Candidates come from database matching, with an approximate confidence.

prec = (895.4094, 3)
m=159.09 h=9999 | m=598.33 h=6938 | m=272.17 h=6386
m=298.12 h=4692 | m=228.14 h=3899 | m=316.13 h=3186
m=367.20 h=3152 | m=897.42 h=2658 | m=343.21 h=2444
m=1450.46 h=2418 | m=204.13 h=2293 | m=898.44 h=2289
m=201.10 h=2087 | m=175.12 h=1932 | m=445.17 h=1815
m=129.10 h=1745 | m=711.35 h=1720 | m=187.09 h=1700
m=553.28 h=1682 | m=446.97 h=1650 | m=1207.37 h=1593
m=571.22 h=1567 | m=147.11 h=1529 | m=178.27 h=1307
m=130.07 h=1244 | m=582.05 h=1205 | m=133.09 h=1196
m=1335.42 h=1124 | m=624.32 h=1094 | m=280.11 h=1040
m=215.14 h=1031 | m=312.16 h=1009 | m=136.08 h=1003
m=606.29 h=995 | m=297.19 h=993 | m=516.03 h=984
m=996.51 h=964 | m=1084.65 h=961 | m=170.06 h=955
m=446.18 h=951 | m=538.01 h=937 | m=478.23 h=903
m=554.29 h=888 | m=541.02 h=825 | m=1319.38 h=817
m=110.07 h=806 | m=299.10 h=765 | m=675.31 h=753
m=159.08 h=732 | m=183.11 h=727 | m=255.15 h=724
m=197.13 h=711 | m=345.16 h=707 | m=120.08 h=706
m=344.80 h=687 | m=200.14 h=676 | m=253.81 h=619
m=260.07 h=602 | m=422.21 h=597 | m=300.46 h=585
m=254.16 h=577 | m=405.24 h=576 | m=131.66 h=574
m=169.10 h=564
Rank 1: [+42.0106]-SWESGAGPGLGSQGM[+15.9949]DLVWSAWYGK
Match confidence: probable, 90%
Elemental formula: C121H170N30O38S
Calculated monoisotopic mass: 2683.2013 Da
Backbone bonds with an ion: 10 of 24
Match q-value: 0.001
Taxon: Homo sapiens
Precursor neutral mass: 2683.206 Da
Order taken from the database: S1-W2, S4-L17
Marked peaks:
129.10	y_1-H2O
136.08	Y immonium
147.11	y_1
159.09	W immonium
204.13	y_2
228.14	internal GLG
298.12	b_2-H2O
316.13	b_2
345.16	internal WSA
367.20	y_3
445.17	b_3
553.28	y_4
571.22	b_5-H2O
624.32	y_5
711.35	y_6
897.42	y_7
898.44	y_16-H2O++
996.51	y_8

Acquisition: Material from Homo sapiens was analysed. BCL6 immunoprecipitation, gel band excision, in-gel trypsin digestion; LC-MS/MS on Orbitrap Fusion Lumos. Recorded for this sample: material: BCL6 immunocomplex gel band; extract: BCL6 immunoprecipitation, in-gel trypsin digest; treatment: bait: BCL6. Digestion: trypsin. Fragmentation was carried out by HCD, with Orbitrap Fusion Lumos as the instrument.